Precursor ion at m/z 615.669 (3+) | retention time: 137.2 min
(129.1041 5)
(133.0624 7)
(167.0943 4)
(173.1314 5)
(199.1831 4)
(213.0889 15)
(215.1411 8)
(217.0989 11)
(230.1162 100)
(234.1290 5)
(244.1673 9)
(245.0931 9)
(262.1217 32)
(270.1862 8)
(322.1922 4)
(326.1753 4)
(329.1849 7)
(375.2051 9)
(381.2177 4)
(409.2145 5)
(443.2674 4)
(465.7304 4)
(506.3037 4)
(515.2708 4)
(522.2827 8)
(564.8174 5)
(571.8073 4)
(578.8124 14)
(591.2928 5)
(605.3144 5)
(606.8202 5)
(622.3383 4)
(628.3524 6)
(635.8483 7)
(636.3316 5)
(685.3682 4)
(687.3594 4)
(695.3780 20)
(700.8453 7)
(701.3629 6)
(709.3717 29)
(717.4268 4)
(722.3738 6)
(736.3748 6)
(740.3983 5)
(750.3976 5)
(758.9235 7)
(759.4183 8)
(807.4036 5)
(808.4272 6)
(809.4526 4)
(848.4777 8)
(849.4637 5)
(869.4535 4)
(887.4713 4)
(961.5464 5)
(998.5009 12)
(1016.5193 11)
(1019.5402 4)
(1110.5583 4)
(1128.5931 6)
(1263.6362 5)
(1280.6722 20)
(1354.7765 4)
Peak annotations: 133.0624 (y_1); 230.1162 (y_2); 329.1849 (y_3); 622.3383 (y_6); 849.4637 (y_16(2+)); 262.1217 (b_2); 375.2051 (b_3); 1110.5583 (b_10); 1280.6722 (b_12); 709.3717 (b_13(2+)); 808.4272 (b_15(2+)); 213.0889 (y_2-NH3); 605.3144 (y_6-NH3); 245.0931 (b_2-NH3); 1263.6362 (b_12-NH3); 700.8453 (b_13-NH3(2+)); 750.3976 (b_14-NH3(2+)); 234.1290 (a_2); 322.1922 (internal LAH)
Call: FNLLAHLADDLGHVVPN
How sure: 99%
Could also be: n/a
Elemental formula: C84H129N23O24; Backbone bonds with an ion: 10 of 16; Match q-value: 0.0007; Taxon: Homo sapiens; Observed mass: 1843.985 Da; Stretches of unproven order: L4-D10

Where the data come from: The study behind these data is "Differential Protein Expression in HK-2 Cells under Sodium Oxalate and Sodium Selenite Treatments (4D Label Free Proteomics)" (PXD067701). The biological source of the sample is Homo sapiens. Recorded for this sample: strain: HK-2; material: cells. The digestion used trypsin. These are HCD spectra acquired on Q Exactive.